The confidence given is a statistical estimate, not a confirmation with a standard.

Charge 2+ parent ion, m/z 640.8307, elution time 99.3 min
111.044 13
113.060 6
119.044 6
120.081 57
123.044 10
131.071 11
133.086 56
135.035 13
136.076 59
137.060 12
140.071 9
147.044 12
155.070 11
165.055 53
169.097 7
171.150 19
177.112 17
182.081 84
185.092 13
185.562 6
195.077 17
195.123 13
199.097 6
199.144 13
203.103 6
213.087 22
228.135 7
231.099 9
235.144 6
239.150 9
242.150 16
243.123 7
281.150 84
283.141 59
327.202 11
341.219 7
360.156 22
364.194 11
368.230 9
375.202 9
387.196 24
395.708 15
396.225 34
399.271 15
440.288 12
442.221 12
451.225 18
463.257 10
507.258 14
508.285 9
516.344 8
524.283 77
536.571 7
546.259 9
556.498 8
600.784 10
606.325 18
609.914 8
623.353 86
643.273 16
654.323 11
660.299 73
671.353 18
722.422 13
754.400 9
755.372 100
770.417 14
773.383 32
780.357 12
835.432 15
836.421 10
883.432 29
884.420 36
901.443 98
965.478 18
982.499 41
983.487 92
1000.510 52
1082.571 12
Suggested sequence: ETFPANIQVVY (secure)
Mods: none; Calculated monoisotopic mass: 1279.6449 Da; Error: +1.6 ppm; Cleavages seen: 7 of 10; Protein's organism: Homo sapiens; Measured neutral mass: 1279.647 Da; Residues the ladder does not order: E1-T2, F3-A5
Peak assignments:
b7-H2O: 755.372
b8: 901.443
b9-NH3: 983.487
internal PANIQV: 623.353
y1: 182.081
y2: 281.150
internal PANIQ: 524.283
b6: 660.299
immonium Y: 136.076
internal PAN: 283.141
immonium F: 120.081
b9: 1000.510
b9-H2O: 982.499
b8-NH3: 884.420
internal PANI: 396.225
b7: 773.383
b8-H2O: 883.432
b2-H2O: 213.087
b3-H2O: 360.156
internal VV-CO: 171.150
b6-NH3: 643.273
internal IQ: 242.150
internal VV: 199.144
internal IQVV: 440.288
internal QVV: 327.202
b5: 546.259
b2: 231.099
internal IQV: 341.219
internal PA: 169.097
internal NI: 228.135
a2: 203.103

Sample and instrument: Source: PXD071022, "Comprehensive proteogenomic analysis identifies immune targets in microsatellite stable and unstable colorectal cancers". The sample originates from Homo sapiens. Sample conditions: material: primary tumor tissue (colon); clinical group: colorectal adenocarcinoma; extract: HLA class I peptides (W6/32 immunoprecipitation). No enzymatic digestion preceded the measurement of these peptides. What were the spectra measured on? Orbitrap Ascend.